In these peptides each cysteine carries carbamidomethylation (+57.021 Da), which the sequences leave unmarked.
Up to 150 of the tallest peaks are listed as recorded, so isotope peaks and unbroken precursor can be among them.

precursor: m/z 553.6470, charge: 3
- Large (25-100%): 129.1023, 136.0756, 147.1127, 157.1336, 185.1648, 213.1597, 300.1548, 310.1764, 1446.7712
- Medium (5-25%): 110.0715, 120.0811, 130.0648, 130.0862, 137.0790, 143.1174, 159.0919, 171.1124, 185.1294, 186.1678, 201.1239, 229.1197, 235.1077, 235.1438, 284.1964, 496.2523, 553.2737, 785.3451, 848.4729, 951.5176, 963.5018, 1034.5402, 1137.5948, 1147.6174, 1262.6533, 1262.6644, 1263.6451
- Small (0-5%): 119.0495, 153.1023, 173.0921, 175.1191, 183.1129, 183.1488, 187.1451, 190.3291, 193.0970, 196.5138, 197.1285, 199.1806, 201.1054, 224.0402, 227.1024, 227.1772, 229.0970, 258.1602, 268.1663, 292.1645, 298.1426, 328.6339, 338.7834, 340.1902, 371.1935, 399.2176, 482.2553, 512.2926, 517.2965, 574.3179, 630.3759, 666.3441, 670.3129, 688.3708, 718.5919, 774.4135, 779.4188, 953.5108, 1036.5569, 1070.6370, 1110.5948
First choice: IVAIDLADRPVWYK (almost certain, 99%)
Chemical formula: C79H123N19O20
Calculated monoisotopic mass: 1657.9192 Da
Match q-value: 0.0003
From protein: GST N-terminal domain-containing protein (LOC100842990, I1H6R7)
Protein positions: 120-133
Protein's organism: Brachypodium distachyon
Neutral mass: 1657.919 Da
Assignments: 129.1023 [y1-H2O] | 130.0862 [y1-NH3] | 136.0756 [imm(Y)] | 137.0790 [imm(Y) 13C] | 143.1174 [internal-VA-CO] | 147.1127 [y1] | 157.1336 [internal-AI-CO] | 159.0919 [imm(W)] | 171.1124 [internal-VA] | 185.1294 [internal-AI] | 185.1648 [a2] | 186.1678 [a2 13C] | 197.1285 [internal-PV] | 201.1239 [internal-ID-CO] | 213.1597 [b2] | 229.1197 [internal-ID] | 284.1964 [b3] | 292.1645 [y2-H2O] | 300.1548 [internal-AID] | 310.1764 [y2] | 482.2553 [y7^2] | 496.2523 [y3] | 574.3179 [y9^2] | 688.3708 [y11^2] | 848.4729 [y6] | 963.5018 [y7] | 1034.5402 [y8] | 1147.6174 [y9] | 1262.6533 [y10] | 1446.7712 [y12]

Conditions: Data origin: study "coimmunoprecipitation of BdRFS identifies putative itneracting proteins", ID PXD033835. In terms of species, the sample is from Brachypodium distachyon. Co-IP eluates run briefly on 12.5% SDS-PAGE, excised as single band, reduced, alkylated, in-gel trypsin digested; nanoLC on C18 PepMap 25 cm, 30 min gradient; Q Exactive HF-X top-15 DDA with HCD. Conditions of this sample: material: leaf; health: healthy; extract: co-immunoprecipitation eluate, in-gel trypsin digest. For digestion, trypsin was used. Fragment m/z values are singly charged equivalents where a charge could be assigned, and as recorded otherwise.